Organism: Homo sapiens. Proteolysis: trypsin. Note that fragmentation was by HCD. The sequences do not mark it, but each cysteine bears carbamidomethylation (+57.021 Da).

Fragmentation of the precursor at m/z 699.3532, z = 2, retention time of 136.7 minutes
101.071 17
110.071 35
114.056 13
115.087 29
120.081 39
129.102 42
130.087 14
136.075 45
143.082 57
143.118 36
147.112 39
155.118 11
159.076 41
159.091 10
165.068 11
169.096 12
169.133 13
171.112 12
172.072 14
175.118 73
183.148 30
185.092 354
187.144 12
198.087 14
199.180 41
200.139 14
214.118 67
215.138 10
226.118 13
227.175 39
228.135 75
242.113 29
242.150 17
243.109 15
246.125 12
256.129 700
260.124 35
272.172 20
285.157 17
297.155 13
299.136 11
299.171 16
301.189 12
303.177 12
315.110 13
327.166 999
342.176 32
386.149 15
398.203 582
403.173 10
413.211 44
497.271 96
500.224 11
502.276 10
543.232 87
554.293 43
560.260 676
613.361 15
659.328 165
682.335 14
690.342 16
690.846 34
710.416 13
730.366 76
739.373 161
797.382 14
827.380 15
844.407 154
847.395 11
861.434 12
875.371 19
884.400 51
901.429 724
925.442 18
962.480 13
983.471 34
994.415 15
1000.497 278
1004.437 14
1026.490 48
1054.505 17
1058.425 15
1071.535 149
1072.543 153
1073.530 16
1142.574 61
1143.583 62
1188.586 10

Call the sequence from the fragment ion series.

Precursor neutral mass is 1396.692 Da (m/z 699.3532, charge state 2+).

y fragments, read from the C-terminus, starting with one water and one proton (19.018):
y1 175.118: +156.100 = R
y ion 303.177: +128.059 = a gap that could be Q, or A + G
y ion 560.260: +257.083 = a gap that could be C(+57.02) + P, or E + Q
y ion 659.328: +99.068 = V
y ion 730.366: +71.038 = A
y ion 844.407: +114.041 = N
y ion 901.429: +57.022 = G
y ion 1000.497: +99.068 = V
y ion 1071.535: +71.038 = A
y ion 1142.574: +71.039 = A
Last y ion to MH+: 255.13 = unidentified residues

With a proton (1.007) as the starting point, the b ladder from the N-terminus reads:
b1 114.056: +113.049 = A with the terminal +42.01
b2 185.092: +71.036 = A
b3 256.129: +71.037 = A
b4 327.166: +71.037 = A
b5 398.203: +71.037 = A
b6 497.271: +99.068 = V
b7 554.293: +57.022 = G
b9 739.373: +185.080 = a gap that could be A + N, or G + Q

Reading, N- to C-terminus: [+42.0106]-AAAAAVGNAV<257.083><128.059>R (unresolved stretches are given as masses).

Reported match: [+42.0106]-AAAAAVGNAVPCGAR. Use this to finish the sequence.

- PC[+57.0215]: calculated 257.083, observed 257.083
- GA: calculated 128.059, observed 128.059
The peptide's calculated mass is 1396.688 Da.

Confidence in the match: 0.99
Fragment assignments: 114.056 b1 | 115.087 int. AA-CO | 143.082 int. AA | 143.118 int. AV-CO | 171.112 int. AV | 172.072 int. GN | 175.118 y1 | 185.092 b2 | 214.118 int. AAA | 228.135 a3 | 242.150 int. AAV | 243.109 int. GNA | 256.129 b3 | 285.157 int. NAV | 299.171 a4 | 303.177 y3 | 315.110 int. PCG | 327.166 b4 | 342.176 int. AVGN | 386.149 int. PCGA | 398.203 b5 | 497.271 b6 | 543.232 y5-NH3 | 554.293 b7 | 560.260 y5 | 659.328 y6 | 690.342 precursor-H2O++ | 730.366 y7 | 739.373 b9 | 827.380 y8-NH3 | 844.407 y8 | 884.400 y9-NH3 | 901.429 y9 | 983.471 y10-NH3 | 1000.497 y10 | 1054.505 y11-NH3 | 1071.535 y11 | 1072.543 y11 isotope | 1142.574 y12 | 1143.583 y12 isotope